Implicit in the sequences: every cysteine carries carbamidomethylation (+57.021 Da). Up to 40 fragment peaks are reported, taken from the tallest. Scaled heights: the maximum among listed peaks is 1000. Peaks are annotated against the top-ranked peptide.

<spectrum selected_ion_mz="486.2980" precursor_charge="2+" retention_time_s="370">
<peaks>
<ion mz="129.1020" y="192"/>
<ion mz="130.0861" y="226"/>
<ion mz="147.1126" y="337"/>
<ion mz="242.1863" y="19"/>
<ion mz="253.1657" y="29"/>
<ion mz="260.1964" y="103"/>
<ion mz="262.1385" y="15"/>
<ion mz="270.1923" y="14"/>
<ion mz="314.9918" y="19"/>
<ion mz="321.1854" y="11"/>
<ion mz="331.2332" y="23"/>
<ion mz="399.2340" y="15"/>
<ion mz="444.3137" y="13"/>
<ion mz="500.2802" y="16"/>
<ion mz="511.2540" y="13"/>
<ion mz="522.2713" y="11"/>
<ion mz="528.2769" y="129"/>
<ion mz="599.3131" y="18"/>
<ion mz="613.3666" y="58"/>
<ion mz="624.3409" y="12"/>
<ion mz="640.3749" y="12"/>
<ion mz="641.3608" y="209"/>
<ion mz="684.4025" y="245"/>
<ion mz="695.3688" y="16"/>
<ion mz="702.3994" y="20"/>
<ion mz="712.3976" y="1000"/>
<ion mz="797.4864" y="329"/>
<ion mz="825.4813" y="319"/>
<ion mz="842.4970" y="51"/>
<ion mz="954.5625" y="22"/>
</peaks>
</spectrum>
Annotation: {"147.1126": "y1", "260.1964": "y2", "331.2332": "y3", "444.3137": "y4", "702.3994": "y6", "270.1923": "b2", "399.2340": "b3", "528.2769": "b4", "641.3608": "b5", "321.1854": "b5^2", "712.3976": "b6", "825.4813": "b7", "129.1020": "y1-H2O", "130.0861": "y1-NH3", "242.1863": "y2-H2O", "253.1657": "b2-NH3", "511.2540": "b4-NH3", "695.3688": "b6-NH3", "500.2802": "a4", "613.3666": "a5", "684.4025": "a6", "797.4864": "a7"}
ID: LREELAIK
Estimated confidence: 0.99
Elemental formula: C43H78N12O13
Share of listed intensity explained: 95%

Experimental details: The digest was prepared with trypsin. The measurements were made on Orbitrap Fusion Lumos.